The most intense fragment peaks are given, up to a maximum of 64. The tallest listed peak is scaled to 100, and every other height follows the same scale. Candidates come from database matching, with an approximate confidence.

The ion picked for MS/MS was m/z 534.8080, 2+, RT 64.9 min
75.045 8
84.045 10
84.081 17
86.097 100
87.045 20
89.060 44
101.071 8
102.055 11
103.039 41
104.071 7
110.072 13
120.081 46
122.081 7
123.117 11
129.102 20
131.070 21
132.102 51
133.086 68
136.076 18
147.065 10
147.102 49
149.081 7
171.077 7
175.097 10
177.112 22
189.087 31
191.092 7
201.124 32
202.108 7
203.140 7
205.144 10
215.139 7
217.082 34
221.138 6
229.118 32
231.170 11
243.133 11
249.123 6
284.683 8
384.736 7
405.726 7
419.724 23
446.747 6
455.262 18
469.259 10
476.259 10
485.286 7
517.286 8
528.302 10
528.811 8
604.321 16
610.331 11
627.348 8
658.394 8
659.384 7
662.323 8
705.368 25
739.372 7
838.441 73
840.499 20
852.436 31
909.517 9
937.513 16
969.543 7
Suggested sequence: VELREPNVL
How sure: 99%
Close rivals: none in contention
Theoretical neutral mass: 1067.5975 Da
Bonds covered: 5 of 8
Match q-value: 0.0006
Protein: HLA class II histocompatibility antigen, DR alpha chain (HLA-DRA, P01903)
Species: Homo sapiens
Marked peaks:
75.045 8 ?
84.045 10 immonium E-H2O
84.081 17 ?
86.097 100 immonium L/I
87.045 20 ?
89.060 44 ?
101.071 8 ?
102.055 11 immonium E
103.039 41 ?
104.071 7 ?
110.072 13 ?
120.081 46 ?
122.081 7 ?
123.117 11 ?
129.102 20 ?
131.070 21 ?
132.102 51 y1+
133.086 68 ?
136.076 18 ?
147.065 10 ?
147.102 49 ?
149.081 7 ?
171.077 7 ?
175.097 10 ?
177.112 22 ?
189.087 31 ?
191.092 7 ?
201.124 32 a2+
202.108 7 ?
203.140 7 ?
205.144 10 ?
215.139 7 ?
217.082 34 ?
221.138 6 ?
229.118 32 b2+
231.170 11 y2+
243.133 11 ?
249.123 6 ?
284.683 8 ?
384.736 7 ?
405.726 7 ?
419.724 23 b7++
446.747 6 ?
455.262 18 ?
469.259 10 b8++
476.259 10 ?
485.286 7 ?
517.286 8 ?
528.302 10 ?
528.811 8 ?
604.321 16 ?
610.331 11 ?
627.348 8 b5+
658.394 8 ?
659.384 7 ?
662.323 8 ?
705.368 25 ?
739.372 7 ?
838.441 73 b7+
840.499 20 y7+
852.436 31 ?
909.517 9 a8+
937.513 16 b8+
969.543 7 y8+

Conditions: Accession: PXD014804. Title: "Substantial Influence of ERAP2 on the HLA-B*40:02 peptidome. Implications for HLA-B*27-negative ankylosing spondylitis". Material from Homo sapiens was analysed. Experimental condition: strain: HMy2.C1R transfected with HLA-B*40:02; material: B lymphoblastoid cells; extract: HLA class I-bound peptides (W6/32 immunoaffinity, acid elution). The peptides were not produced by a protease digestion step. MS2 spectra: HCD, acquired on Q Exactive.